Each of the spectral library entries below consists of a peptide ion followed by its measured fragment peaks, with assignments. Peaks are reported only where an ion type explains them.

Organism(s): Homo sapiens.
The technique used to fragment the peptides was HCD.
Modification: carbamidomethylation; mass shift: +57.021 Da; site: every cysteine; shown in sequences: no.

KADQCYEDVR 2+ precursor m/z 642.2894
101.11 4 a1
102.05 2 Imm-E
112.09 2 Imm-R-17
136.08 6 Imm-Y
158.09 8 y1-17
175.12 36 y1
182.13 5 b2-18
183.11 4 b2-17
200.14 5 b2
244.09 4 internal-DQ
257.16 5 y2-17
274.19 100 y2
296.11 2 internal-CY-28
297.16 3 b3-18
298.14 3 b3-17
315.13 2 internal-ADQ
315.17 8 b3
324.10 2 internal-CY
389.21 5 y3
404.12 4 internal-DQC
408.14 2 internal-YED
426.20 3 b4-17
453.14 2 internal-CYE
518.26 4 y4
568.17 3 internal-CYED
681.32 9 y5
841.35 13 y6
951.40 2 y7-18
952.38 7 y7-17
969.41 15 y7
1010.39 8 b8
1084.44 16 y8
1155.47 19 y9
How sure: 0.99

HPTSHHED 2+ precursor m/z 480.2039
110.07 100 Imm-H
171.11 2 internal-PT-28
199.11 2 internal-PT
235.12 31 b2
239.11 2 internal-HE-28
245.08 8 y2-18
249.10 2 internal-HE-18
263.09 2 y2
267.11 11 internal-HE
275.13 4 internal-HH
308.14 2 internal-TSH-18
326.14 2 internal-TSH
395.20 6 a4
400.15 21 y3
405.19 2 b4-18
411.67 2 y7(2+)
423.20 4 b4
463.21 2 internal-TSHH
532.26 10 a5
537.21 4 y4
542.25 8 b5-18
560.26 10 b5
624.24 2 y5
689.30 3 internal-PTSHHE
725.28 7 y6
822.34 8 y7
How sure: 0.99

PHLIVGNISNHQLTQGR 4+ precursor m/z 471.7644
110.07 8 Imm-H
172.07 7 internal-GN
230.12 4 internal-TQ
232.14 9 y2
235.12 43 b2
252.11 4 internal-NH
321.13 4 internal-SNH-18
339.14 5 internal-SNH
348.21 22 b3
360.20 18 y3
366.22 7 b7(2+)
420.23 20 y7(2+)
467.20 4 internal-SNHQ
468.74 6 y8-17(2+)
477.25 22 y8(2+)
511.76 6 y9-18(2+)
512.26 26 y9-17(2+)
520.77 100 y9(2+)
560.36 14 b5
568.31 3 y10-18(2+)
568.80 3 y10-17(2+)
574.34 14 y5
577.31 29 y10(2+)
617.38 12 b6
625.82 6 y11-17(2+)
634.33 13 y11(2+)
647.34 5 b12-17(2+)
654.33 41 y12-17(2+)
662.84 30 y12(2+)
702.39 17 y6
703.87 9 y13-17(2+)
704.37 10 y13-17(2+) isotope
712.38 3 y13(2+)
712.88 4 y13(2+) isotope
714.40 3 b7-17
731.43 40 b7
839.46 5 y7
How sure: 0.99

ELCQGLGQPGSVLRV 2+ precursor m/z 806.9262
101.07 6 Imm-Q
102.05 5 a1
133.04 46 Imm-C(cam)
143.12 6 internal-GL-28
171.11 5 internal-GL
186.09 7 internal-QG
215.14 17 a2
225.12 9 b2-18
243.13 7 b2
274.19 7 y2
289.10 25 internal-CQ
299.17 4 internal-QGL
341.18 6 internal-PGSV
346.12 15 internal-CQG
385.15 16 b3-18
387.27 7 y3
402.18 6 internal-LCQ
403.16 9 b3
570.23 19 b5-18
610.37 4 internal-PGSVLR
630.39 5 y6
710.42 11 y7-17
727.44 100 y7
838.48 4 y8-17
855.50 9 y8
895.50 4 y9-17
912.53 64 y9
1025.61 15 y10
1082.63 47 y11
1210.69 15 y12
1370.72 4 y13
How sure: 0.99

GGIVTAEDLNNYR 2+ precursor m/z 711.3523
136.07 6 Imm-Y
173.09 3 internal-TA
173.13 3 internal-VT-28
175.12 11 y1
183.11 3 internal-VT-18
200.14 9 a3
201.12 10 internal-VT
228.13 54 b3
299.21 17 a4
327.20 21 b4
338.18 9 y2
400.25 3 a5
410.24 6 b5-18
428.25 14 b5
452.22 7 y3
481.27 9 b6-18
499.28 9 b6
566.26 19 y4
597.79 13 y10(2+)
628.33 7 b7
702.84 11 precursor-17(2+)
794.38 31 y6
856.43 2 b9
923.42 54 y7
994.45 53 y8
1077.49 2 y9-18
1078.49 3 y9-18 isotope
1095.50 100 y9
1194.57 14 y10
How sure: 0.99